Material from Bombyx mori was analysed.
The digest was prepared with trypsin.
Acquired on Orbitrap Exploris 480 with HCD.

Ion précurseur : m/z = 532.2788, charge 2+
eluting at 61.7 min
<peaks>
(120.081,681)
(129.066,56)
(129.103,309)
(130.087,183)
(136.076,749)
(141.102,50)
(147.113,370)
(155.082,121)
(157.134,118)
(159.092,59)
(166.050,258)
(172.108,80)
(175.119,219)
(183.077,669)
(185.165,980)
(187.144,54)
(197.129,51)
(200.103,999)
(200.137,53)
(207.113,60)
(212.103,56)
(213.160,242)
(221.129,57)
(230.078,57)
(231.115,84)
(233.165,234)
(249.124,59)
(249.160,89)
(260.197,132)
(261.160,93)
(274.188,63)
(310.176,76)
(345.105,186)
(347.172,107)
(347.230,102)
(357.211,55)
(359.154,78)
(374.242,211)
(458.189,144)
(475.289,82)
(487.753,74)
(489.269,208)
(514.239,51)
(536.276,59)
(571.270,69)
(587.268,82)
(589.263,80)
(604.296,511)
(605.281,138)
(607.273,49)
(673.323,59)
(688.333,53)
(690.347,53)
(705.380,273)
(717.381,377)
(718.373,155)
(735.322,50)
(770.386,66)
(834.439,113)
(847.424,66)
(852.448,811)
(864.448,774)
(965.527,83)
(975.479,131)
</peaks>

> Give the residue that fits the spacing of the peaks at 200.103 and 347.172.
The gap is 147.069, which matches phenylalanine (F), residue mass 147.068.

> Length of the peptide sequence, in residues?
The peptide is 9 residues long.

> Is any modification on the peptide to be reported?
None.

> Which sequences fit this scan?
AQFIDDNLK, good, 90%

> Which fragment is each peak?
imm. F = 120.081 | y1-H2O = 129.103 | y1-NH3 = 130.087 | y1 = 147.113 | a2 = 172.108 | b2-NH3 = 183.077 | b2 = 200.103 | internal DN = 230.078 | internal FI-CO = 233.165 | y2 = 260.197 | internal FI = 261.160 | internal DDN = 345.105 | b3 = 347.172 | y3-NH3 = 357.211 | y3 = 374.242 | internal IDDN = 458.189 | y8-H2O++ = 487.753 | y4 = 489.269 | y5-NH3 = 587.268 | y5 = 604.296 | y6 = 717.381 | y7-NH3 = 847.424 | y7 = 864.448 | y8-NH3 = 975.479
Probably co-isolated: VIFTEQTVK/2 at m/z 532.80, with b2 = 213.160 | y3 = 347.230 | y4 = 475.289 | y6 = 705.380 | y7 = 852.448 | y8 = 965.527